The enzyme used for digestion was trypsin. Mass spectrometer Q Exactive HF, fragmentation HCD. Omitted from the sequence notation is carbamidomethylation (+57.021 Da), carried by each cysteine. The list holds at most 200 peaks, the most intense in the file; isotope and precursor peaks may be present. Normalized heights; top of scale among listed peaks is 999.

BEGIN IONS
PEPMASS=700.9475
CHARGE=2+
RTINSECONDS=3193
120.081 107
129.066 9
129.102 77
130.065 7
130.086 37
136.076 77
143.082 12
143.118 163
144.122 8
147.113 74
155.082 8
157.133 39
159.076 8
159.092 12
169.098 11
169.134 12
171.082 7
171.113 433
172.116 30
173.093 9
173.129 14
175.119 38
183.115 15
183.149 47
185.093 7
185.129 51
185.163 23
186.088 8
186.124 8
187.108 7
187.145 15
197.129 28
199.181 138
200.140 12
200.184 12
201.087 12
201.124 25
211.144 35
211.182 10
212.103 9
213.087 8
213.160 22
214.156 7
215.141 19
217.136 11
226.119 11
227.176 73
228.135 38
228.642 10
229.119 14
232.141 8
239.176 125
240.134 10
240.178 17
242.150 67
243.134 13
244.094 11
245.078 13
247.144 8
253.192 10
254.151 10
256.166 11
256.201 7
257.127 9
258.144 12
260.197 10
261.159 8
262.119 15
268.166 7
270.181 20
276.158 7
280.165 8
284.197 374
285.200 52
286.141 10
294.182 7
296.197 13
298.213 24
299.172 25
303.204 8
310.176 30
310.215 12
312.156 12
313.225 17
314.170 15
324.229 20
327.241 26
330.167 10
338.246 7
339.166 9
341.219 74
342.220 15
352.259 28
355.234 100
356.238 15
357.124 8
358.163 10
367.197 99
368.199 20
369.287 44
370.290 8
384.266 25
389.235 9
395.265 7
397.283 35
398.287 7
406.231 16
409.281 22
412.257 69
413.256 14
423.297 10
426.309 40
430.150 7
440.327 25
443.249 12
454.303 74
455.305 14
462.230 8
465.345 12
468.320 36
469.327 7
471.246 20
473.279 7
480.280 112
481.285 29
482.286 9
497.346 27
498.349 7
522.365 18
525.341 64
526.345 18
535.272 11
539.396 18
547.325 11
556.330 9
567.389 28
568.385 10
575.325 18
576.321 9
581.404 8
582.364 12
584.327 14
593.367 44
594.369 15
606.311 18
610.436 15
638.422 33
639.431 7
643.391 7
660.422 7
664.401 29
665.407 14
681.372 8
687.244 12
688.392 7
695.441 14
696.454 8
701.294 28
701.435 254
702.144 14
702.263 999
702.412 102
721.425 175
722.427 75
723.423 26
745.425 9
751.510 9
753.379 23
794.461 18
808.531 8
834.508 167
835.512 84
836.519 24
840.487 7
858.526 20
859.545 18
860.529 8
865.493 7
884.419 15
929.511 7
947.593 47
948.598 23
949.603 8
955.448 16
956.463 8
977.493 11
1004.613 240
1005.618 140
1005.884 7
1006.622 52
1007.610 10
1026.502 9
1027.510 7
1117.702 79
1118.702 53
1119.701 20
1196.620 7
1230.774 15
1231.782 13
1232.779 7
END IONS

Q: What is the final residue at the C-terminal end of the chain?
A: Lysine (K).

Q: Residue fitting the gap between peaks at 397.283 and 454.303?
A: For a gap of 57.020, the match is glycine (G), with residue mass 57.021.

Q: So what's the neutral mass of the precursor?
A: From (m/z − 1.00728) × 2 we get 1399.880 Da.

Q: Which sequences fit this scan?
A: VALLGILGAILGYK, 99%

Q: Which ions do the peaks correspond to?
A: 129.07 internal GA, 129.10 y1-H2O, 130.09 y1-NH3, 136.08 immonium Y, 143.12 a2, 144.12 a2 iso1, 147.11 y1, 157.13 internal AL-CO, 171.11 b2, 172.12 b2 iso1, 185.13 internal AL, 242.15 internal LGA, 256.20 a3, 284.20 b3, 285.20 b3 iso1, 298.21 internal ALL, 310.18 y2, 341.22 internal GILG, 342.22 internal GILG iso1, 355.23 internal ALLG, 356.24 internal ALLG iso1, 367.20 y3, 368.20 y3 iso1, 369.29 a4, 370.29 a4 iso1, 397.28 b4, 398.29 b4 iso1, 426.31 a5, 454.30 b5, 455.31 b5 iso1, 480.28 y4, 481.29 y4 iso1, 482.29 y4 iso2, 539.40 a6, 567.39 b6, 593.37 y5, 594.37 y5 iso1, 664.40 y6, 665.41 y6 iso1, 721.43 y7, 722.43 y7 iso1, 808.53 b9, 834.51 y8, 835.51 y8 iso1, 836.52 y8 iso2, 947.59 y9, 948.60 y9 iso1, 949.60 y9 iso2, 1004.61 y10, 1005.62 y10 iso1, 1006.62 y10 iso2, 1117.70 y11, 1118.70 y11 iso1, 1119.70 y11 iso2, 1230.77 y12, 1231.78 y12 iso1, 1232.78 y12 iso2
Further peaks fit a co-eluting peptide: LIDEIPIIAVAAMFAEGTTK (3+), giving 227.18 b2, 406.23 y4, 471.25 b4, 535.27 y5, 584.33 b5, 606.31 y6, 753.38 y7, 794.46 b7, 884.42 y8